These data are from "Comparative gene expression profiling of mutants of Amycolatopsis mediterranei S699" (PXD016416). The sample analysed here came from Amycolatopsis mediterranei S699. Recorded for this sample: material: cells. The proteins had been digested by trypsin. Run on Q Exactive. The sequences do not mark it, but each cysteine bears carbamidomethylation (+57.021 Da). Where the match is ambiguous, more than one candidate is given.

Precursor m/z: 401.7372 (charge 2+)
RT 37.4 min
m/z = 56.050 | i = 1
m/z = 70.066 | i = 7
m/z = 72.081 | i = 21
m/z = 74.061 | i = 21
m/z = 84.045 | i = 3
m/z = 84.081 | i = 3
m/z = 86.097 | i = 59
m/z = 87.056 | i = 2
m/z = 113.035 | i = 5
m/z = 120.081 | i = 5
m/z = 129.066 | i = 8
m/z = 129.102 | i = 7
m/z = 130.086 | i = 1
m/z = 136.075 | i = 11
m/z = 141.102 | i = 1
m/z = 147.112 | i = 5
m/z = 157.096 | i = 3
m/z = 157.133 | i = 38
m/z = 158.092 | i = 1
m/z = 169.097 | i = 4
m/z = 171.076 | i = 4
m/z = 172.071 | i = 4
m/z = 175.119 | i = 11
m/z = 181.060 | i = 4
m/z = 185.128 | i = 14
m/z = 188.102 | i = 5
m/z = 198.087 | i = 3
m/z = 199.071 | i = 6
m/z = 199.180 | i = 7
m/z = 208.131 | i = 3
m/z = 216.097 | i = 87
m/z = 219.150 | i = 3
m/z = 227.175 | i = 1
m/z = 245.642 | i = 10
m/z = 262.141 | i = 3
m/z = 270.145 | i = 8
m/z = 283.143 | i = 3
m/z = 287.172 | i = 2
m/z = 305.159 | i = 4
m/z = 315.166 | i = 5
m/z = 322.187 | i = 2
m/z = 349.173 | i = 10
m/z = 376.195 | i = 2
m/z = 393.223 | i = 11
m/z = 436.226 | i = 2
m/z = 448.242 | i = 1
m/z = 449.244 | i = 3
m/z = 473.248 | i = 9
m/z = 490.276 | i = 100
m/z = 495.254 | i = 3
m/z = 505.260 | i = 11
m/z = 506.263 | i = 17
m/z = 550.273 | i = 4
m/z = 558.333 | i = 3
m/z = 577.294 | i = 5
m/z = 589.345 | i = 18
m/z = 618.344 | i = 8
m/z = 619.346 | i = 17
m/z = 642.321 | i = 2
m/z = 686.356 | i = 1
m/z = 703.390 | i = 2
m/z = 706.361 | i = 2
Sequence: ALIGVSDK - very high
Elemental formula: C35H63N9O12; Precursor error: +0.3 ppm; Bonds covered: 6 of 7; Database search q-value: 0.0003; Protein match: Bifunctional purine biosynthesis protein PurH (purH, A0A9R0NRI4); Location: 13-20; Measured neutral mass: 801.460 Da
Assignments: {"y1": 147.112, "y2": 262.141, "y3": 349.173, "y4": 448.242, "y5": 505.260, "y6": 618.344, "b2": 185.128, "y1-H2O": 129.102, "y1-NH3": 130.086, "a2": 157.133, "parent-NH3²⁺": 393.223, "imm. V": 72.081, "imm. K-NH3": 84.081, "imm. L/I": 86.097}
Probable co-eluting peptide: TNVPAFR, charge 2, m/z 402.72; its peaks: y1 175.119, b2 216.097, b3 315.166, y2 322.187, y4 490.276, y5 589.345, y6 703.390